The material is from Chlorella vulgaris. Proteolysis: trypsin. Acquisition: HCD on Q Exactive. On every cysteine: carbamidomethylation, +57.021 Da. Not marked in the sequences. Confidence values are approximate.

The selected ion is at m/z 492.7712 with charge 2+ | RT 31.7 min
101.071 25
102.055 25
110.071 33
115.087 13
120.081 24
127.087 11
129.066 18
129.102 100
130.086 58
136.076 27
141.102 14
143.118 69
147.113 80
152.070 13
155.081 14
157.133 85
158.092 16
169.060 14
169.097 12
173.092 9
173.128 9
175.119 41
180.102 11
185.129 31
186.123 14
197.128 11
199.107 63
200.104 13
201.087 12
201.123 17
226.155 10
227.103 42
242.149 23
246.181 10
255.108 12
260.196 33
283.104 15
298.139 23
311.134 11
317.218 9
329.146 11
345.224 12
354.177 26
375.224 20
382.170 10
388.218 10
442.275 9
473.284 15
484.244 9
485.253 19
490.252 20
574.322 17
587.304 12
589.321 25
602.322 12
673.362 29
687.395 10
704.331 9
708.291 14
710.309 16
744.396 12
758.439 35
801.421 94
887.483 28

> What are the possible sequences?
PEAIEQAVK (confident, 99%)

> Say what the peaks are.
101.071 (Imm-Q) | 102.055 (Imm-E) | 129.102 (y1-18) | 130.086 (y1-17) | 147.113 (y1) | 199.107 (a2) | 227.103 (b2) | 246.181 (y2) | 298.139 (b3) | 311.134 (internal EQA-18) | 317.218 (y3) | 329.146 (internal EQA) | 574.322 (y5) | 758.439 (y7) | 887.483 (y8)

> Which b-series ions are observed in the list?
b2 and b3.

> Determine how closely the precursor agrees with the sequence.
Since the calculated m/z is 492.7717, the error works out to -0.9 ppm.